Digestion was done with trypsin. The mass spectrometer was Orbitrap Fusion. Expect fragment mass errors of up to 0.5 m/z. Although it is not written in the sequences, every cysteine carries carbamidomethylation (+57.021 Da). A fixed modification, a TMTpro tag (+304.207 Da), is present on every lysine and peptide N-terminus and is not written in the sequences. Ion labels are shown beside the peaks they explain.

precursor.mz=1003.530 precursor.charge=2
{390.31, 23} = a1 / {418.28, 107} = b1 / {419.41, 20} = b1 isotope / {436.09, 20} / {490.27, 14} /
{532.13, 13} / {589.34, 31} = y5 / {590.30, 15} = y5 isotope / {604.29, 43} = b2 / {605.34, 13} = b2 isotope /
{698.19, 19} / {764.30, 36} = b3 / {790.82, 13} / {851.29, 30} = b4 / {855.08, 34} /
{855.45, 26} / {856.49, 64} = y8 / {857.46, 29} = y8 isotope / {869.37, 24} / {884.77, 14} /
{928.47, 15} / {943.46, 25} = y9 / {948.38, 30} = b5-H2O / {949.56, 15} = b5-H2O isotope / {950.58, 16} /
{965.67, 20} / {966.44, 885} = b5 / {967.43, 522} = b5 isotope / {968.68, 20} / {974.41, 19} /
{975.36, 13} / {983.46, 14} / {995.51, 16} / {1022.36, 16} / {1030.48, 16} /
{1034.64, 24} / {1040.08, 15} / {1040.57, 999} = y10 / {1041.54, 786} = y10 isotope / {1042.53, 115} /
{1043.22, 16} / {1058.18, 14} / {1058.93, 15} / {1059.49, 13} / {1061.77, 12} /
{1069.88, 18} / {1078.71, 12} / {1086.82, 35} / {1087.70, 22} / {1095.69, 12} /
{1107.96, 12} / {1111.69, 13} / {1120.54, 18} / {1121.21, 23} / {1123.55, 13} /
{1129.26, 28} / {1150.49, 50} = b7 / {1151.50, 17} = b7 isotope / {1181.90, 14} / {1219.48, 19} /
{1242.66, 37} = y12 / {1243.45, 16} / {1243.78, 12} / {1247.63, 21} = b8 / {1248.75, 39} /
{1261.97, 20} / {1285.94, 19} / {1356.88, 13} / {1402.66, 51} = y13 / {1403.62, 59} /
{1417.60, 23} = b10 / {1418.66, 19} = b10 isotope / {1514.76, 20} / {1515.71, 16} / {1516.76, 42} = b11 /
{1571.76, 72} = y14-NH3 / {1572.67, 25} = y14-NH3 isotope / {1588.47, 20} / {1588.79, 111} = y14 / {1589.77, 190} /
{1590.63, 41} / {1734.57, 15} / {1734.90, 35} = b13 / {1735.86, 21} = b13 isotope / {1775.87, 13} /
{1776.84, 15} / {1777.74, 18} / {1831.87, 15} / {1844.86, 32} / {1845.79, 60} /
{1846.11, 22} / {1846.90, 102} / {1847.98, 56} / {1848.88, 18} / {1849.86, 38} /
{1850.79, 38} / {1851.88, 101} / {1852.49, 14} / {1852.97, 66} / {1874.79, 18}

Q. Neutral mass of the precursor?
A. M = (m/z − 1.00728) × 2 = 2005.045 Da.

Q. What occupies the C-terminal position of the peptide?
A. That is arginine (R).

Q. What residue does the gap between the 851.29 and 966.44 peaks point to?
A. The residue mass of aspartate (D) is 115.03, which matches the gap of 115.15.

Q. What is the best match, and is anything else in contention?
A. IWCSDPSPGIVAFPR (secure)

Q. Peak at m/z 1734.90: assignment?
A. The identity of the m/z 1734.90 peak is b13: the first 13 residues (IWCSDPSPGIVAF), charge 1+.

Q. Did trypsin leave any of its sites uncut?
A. Zero missed sites.

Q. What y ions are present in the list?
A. y5, y8, y9, y10, y12, y13 and y14.

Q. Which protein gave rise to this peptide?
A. Tyrosine-protein kinase receptor (NTRK2, F7DGW1), residues 43 to 57.